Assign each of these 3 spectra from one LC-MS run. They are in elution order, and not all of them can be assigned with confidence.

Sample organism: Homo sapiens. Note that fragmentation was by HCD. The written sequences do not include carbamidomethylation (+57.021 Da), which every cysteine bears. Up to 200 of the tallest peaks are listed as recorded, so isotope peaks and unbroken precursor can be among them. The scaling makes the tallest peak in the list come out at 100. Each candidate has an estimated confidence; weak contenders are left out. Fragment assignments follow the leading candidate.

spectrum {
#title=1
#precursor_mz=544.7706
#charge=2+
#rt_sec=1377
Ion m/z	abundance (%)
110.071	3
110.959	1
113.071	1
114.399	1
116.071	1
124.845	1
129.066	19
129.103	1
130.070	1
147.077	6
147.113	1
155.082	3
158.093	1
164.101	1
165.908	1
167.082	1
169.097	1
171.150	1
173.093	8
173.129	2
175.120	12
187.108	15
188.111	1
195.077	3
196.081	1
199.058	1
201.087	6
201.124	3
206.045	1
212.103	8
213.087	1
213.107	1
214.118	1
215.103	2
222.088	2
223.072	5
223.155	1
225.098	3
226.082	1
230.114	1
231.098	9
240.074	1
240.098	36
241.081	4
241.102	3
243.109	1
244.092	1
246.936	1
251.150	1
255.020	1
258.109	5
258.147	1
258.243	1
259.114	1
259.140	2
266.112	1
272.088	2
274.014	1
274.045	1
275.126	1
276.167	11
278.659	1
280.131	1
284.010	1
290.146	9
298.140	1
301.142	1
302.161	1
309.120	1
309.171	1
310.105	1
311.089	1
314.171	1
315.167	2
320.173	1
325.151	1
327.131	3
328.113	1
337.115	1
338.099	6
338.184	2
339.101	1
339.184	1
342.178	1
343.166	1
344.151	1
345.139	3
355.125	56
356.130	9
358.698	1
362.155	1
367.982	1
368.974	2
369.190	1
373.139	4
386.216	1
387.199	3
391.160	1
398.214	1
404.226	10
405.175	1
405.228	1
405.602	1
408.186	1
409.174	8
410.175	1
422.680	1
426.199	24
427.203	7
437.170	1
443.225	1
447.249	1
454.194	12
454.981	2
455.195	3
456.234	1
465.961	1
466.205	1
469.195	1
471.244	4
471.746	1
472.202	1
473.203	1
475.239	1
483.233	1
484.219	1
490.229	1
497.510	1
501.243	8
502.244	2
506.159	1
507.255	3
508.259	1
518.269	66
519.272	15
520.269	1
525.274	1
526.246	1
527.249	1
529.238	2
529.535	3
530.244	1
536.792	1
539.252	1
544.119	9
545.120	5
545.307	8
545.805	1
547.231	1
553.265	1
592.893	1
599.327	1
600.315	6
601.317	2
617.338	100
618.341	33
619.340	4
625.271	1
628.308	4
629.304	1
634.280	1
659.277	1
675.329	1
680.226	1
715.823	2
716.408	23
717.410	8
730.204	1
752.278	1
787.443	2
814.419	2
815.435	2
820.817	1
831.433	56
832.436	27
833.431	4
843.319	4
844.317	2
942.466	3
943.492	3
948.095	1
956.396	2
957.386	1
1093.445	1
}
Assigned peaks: [(175.120, "y1"), (276.167, "y2"), (404.226, "y3"), (518.269, "y4"), (617.338, "y5"), (309.171, "y5^2"), (716.408, "y6"), (831.433, "y7"), (258.109, "b2"), (373.139, "b3"), (472.202, "b4"), (158.093, "y1-NH3"), (259.140, "y2-NH3"), (386.216, "y3-H2O"), (387.199, "y3-NH3"), (501.243, "y4-NH3"), (599.327, "y5-H2O"), (600.315, "y5-NH3"), (942.466, "y8-NH3"), (471.244, "y8-H2O^2"), (240.098, "b2-H2O"), (241.081, "b2-NH3"), (355.125, "b3-H2O"), (454.194, "b4-H2O"), (553.265, "b5-H2O"), (230.114, "a2"), (345.139, "a3"), (187.108, "int. DV-CO"), (214.118, "int. VN"), (215.103, "int. DV"), (243.109, "int. NQ"), (244.092, "int. QD"), (314.171, "int. DVV"), (342.178, "int. VNQ"), (443.225, "int. VNQT"), (188.111, "int. DV-CO 13C"), (241.102, "b2-H2O 13C"), (259.114, "b2 13C"), (356.130, "b3-H2O 13C"), (405.228, "y3 13C"), (455.195, "b4-H2O 13C"), (471.746, "y8-H2O^2 13C"), (502.244, "y4-NH3 13C"), (519.272, "y4 13C"), (601.317, "y5-NH3 13C"), (618.341, "y5 13C"), (619.340, "y5 13C2"), (717.410, "y6 13C"), (832.436, "y7 13C")]
Proposed sequence: EQDVVNQTR
Assignment confidence: 99%

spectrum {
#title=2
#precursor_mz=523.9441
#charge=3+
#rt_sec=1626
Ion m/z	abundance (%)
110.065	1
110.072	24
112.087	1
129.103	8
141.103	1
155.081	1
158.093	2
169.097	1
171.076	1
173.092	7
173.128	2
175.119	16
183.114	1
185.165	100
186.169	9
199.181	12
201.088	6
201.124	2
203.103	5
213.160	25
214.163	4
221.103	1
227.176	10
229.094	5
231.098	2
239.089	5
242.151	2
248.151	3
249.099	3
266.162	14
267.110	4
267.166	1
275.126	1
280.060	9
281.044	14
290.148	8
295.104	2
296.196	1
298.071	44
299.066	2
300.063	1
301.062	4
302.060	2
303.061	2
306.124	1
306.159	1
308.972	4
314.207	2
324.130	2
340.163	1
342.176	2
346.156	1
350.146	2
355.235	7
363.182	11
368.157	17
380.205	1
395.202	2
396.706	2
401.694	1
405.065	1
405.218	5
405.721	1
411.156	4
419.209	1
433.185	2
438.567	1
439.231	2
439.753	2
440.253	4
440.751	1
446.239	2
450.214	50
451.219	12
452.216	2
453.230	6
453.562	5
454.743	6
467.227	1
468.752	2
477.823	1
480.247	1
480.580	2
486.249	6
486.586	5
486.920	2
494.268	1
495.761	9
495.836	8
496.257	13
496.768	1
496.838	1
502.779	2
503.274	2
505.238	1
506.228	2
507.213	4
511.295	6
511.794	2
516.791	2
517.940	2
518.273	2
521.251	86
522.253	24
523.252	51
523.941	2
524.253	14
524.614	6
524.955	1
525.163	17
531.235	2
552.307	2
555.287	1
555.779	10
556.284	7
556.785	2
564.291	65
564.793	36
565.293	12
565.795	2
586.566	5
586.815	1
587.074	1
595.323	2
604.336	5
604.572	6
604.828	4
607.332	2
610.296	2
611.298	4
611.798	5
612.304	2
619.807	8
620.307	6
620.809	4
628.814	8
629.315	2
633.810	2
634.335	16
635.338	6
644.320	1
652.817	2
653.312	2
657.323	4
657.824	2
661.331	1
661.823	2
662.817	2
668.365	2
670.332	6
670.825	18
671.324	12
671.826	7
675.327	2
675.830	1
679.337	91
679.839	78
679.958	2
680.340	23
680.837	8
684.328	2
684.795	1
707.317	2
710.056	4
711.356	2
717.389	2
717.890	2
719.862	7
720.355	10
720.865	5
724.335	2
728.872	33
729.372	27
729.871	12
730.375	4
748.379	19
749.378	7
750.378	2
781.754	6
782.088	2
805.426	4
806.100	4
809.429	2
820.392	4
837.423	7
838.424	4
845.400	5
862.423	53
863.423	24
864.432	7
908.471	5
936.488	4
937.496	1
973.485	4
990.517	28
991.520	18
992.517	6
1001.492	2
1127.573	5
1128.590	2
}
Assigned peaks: [(175.119, "y1"), (306.159, "y2"), (363.182, "y3"), (450.214, "y4"), (521.251, "y5"), (634.335, "y6"), (748.379, "y7"), (862.423, "y8"), (990.517, "y9"), (495.761, "y9^2"), (1127.573, "y10"), (564.291, "y10^2"), (628.814, "y11^2"), (679.337, "y12^2"), (453.230, "y12^3"), (728.872, "y13^2"), (486.249, "y13^3"), (213.160, "b2"), (314.207, "b3"), (936.488, "b8"), (468.752, "b8^2"), (158.093, "y1-NH3"), (346.156, "y3-NH3"), (433.185, "y4-NH3"), (845.400, "y8-NH3"), (973.485, "y9-NH3"), (555.287, "y10-H2O^2"), (555.779, "y10-NH3^2"), (619.807, "y11-H2O^2"), (670.332, "y12-H2O^2"), (670.825, "y12-NH3^2"), (719.862, "y13-H2O^2"), (720.355, "y13-NH3^2"), (296.196, "b3-H2O"), (805.426, "b7-NH3"), (595.323, "b11-H2O^2"), (185.165, "a2"), (517.940, "precursor-H2O^3"), (523.941, "precursor^3"), (173.128, "int. VT-CO"), (183.114, "int. VT-H2O"), (201.124, "int. VT"), (203.103, "int. TE-CO"), (229.094, "int. NN"), (231.098, "int. TE"), (249.099, "int. EH-H2O"), (266.162, "int. HK"), (267.110, "int. EH"), (342.176, "int. NNL"), (350.146, "int. TEH-H2O"), (368.157, "int. TEH"), (380.205, "int. HKN"), (395.202, "int. EHK"), (467.227, "int. VTEH"), (110.072, "imm. H"), (112.087, "imm. R-NH3"), (186.169, "a2 13C"), (214.163, "b2 13C"), (267.166, "int. HK 13C"), (451.219, "y4 13C"), (453.562, "y12^3 13C"), (486.586, "y13^3 13C"), (486.920, "y13^3 13C2"), (518.273, "precursor-H2O^3 13C"), (522.253, "y5 13C"), (556.284, "y10-NH3^2 13C"), (556.785, "y10-NH3^2 13C2"), (564.793, "y10^2 13C"), (565.293, "y10^2 13C2"), (565.795, "y10^2 13C3"), (620.307, "y11-H2O^2 13C"), (620.809, "y11-H2O^2 13C2"), (629.315, "y11^2 13C"), (635.338, "y6 13C"), (671.324, "y12-NH3^2 13C"), (671.826, "y12-NH3^2 13C2"), (679.839, "y12^2 13C"), (680.340, "y12^2 13C2"), (680.837, "y12^2 13C3"), (729.372, "y13^2 13C"), (729.871, "y13^2 13C2"), (730.375, "y13^2 13C3"), (749.378, "y7 13C"), (750.378, "y7 13C2"), (863.423, "y8 13C"), (864.432, "y8 13C2"), (937.496, "b8 13C"), (991.520, "y9 13C"), (992.517, "y9 13C2")]
Proposed sequence: IVTEHKNNLASGMR
Assignment confidence: 99%

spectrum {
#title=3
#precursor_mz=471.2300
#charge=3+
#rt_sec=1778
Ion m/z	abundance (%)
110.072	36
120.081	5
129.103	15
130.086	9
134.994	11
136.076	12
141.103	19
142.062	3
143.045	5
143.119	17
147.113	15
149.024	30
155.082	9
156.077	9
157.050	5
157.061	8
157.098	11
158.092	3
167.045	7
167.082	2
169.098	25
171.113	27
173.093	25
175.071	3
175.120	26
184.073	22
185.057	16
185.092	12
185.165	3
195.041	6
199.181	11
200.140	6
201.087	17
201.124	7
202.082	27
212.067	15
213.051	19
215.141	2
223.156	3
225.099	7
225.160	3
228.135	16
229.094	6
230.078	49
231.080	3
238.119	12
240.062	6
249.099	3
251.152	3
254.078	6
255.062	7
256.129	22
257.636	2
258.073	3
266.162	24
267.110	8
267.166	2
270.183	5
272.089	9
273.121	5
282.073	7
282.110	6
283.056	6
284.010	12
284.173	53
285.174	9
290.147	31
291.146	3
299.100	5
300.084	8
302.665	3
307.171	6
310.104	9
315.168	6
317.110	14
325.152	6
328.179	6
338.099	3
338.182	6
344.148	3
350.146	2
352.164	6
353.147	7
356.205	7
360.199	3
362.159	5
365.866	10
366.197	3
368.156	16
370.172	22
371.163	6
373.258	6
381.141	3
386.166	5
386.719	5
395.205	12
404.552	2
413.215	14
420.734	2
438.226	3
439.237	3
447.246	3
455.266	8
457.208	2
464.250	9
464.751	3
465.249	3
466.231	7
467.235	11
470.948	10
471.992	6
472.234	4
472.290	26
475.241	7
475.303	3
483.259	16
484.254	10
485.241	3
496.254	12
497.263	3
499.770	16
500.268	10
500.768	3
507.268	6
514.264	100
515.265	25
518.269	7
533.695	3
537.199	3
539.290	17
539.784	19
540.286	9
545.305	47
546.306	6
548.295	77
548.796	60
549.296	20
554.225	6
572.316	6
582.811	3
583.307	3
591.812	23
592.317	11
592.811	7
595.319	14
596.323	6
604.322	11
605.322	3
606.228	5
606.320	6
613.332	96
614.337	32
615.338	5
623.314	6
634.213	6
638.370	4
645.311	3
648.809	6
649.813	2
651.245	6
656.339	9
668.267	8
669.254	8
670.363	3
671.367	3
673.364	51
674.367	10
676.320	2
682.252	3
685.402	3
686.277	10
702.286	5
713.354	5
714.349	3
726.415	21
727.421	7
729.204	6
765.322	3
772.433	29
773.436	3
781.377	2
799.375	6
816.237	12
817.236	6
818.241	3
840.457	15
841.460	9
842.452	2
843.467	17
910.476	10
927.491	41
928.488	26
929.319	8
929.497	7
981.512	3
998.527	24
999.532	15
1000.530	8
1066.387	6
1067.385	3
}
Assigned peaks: [(147.113, "y1"), (284.173, "y2"), (413.215, "y3"), (514.264, "y4"), (257.636, "y4^2"), (613.332, "y5"), (307.171, "y5^2"), (726.415, "y6"), (840.457, "y7"), (420.734, "y7^2"), (927.491, "y8"), (464.250, "y8^2"), (998.527, "y9"), (499.770, "y9^2"), (548.295, "y10^2"), (365.866, "y10^3"), (591.812, "y11^2"), (230.078, "b2"), (317.110, "b3"), (686.277, "b7"), (129.103, "y1-H2O"), (130.086, "y1-NH3"), (266.162, "y2-H2O"), (395.205, "y3-H2O"), (496.254, "y4-H2O"), (595.319, "y5-H2O"), (981.512, "y9-NH3"), (539.290, "y10-H2O^2"), (539.784, "y10-NH3^2"), (582.811, "y11-H2O^2"), (212.067, "b2-H2O"), (213.051, "b2-NH3"), (299.100, "b3-H2O"), (300.084, "b3-NH3"), (554.225, "b6-H2O"), (668.267, "b7-H2O"), (669.254, "b7-NH3"), (202.082, "a2"), (141.103, "int. PA-CO"), (157.098, "int. SP-CO"), (167.082, "int. SP-H2O"), (169.098, "int. PA"), (185.092, "int. SP"), (200.140, "int. NI-CO"), (201.124, "int. VT"), (228.135, "int. NI"), (238.119, "int. SPA-H2O"), (249.099, "int. EH-H2O"), (256.129, "int. SPA"), (267.110, "int. EH"), (273.121, "int. ASN"), (315.168, "int. SNI"), (350.146, "int. TEH-H2O"), (368.156, "int. TEH"), (370.172, "int. NSPA"), (483.259, "int. PASNI"), (110.072, "imm. H"), (231.080, "b2 13C"), (267.166, "y2-H2O 13C"), (285.174, "y2 13C"), (366.197, "y10^3 13C"), (464.751, "y8^2 13C"), (465.249, "y8^2 13C2"), (500.268, "y9^2 13C"), (500.768, "y9^2 13C2"), (515.265, "y4 13C"), (540.286, "y10-NH3^2 13C"), (548.796, "y10^2 13C"), (549.296, "y10^2 13C2"), (592.317, "y11^2 13C"), (596.323, "y5-H2O 13C"), (614.337, "y5 13C"), (615.338, "y5 13C2"), (727.421, "y6 13C"), (841.460, "y7 13C"), (928.488, "y8 13C"), (929.497, "y8 13C2"), (999.532, "y9 13C"), (1000.530, "y9 13C2")]
Proposed sequence: N(deam)NSPASNIVTEHK
Assignment confidence: 65%
Alternatives: NN(deam)SPASNIVTEHK, probability 20%
Same sequence; the site is what is uncertain.